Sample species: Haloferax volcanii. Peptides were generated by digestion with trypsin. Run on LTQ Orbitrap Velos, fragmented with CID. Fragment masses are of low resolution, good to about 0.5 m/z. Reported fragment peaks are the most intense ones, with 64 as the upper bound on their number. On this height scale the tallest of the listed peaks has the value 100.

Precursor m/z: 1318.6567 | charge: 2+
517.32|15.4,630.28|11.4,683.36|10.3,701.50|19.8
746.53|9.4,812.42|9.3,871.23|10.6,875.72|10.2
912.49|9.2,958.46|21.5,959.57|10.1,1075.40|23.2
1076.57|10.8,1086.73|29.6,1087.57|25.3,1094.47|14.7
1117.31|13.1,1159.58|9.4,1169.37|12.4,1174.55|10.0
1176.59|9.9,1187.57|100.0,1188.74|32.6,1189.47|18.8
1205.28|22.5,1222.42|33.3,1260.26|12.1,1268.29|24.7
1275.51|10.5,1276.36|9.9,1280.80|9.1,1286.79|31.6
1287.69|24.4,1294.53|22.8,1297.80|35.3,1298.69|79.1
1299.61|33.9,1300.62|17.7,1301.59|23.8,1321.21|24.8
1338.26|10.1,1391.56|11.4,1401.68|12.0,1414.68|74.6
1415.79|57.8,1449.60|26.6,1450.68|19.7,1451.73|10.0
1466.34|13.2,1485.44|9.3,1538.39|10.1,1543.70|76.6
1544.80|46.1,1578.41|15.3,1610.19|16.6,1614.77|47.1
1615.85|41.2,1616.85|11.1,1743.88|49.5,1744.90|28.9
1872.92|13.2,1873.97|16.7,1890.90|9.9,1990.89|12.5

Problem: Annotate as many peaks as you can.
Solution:
m/z 517.32: y5
m/z 630.28: y6 +I
m/z 701.50: y7 +A
m/z 958.46: y9 +EQ
m/z 1187.57: y11 +TQ
m/z 1414.68: y13 +VQ
m/z 1543.70: y14 +E
m/z 1614.77: y15 +A
m/z 1743.88: y16 +E
m/z 1872.92: y17 +E
m/z 1222.42: b10
m/z 1449.60: b12 +VQ
m/z 683.36: y7-H2O
m/z 812.42: y8-NH3
m/z 1075.40: b9-H2O
m/z 959.57: y9 isotope
m/z 1076.57: b9-H2O isotope
m/z 1188.74: y11 isotope
m/z 1415.79: y13 isotope
m/z 1450.68: b12 isotope
m/z 1544.80: y14 isotope
m/z 1615.85: y15 isotope
m/z 1744.90: y16 isotope
m/z 1873.97: y17 isotope

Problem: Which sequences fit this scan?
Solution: {"FM(ox)LENLEEAEVQTQEQAIEALGK": "90%"}

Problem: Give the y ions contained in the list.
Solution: y5, y6, y7, y9, y11, y13, y14, y15, y16 and y17.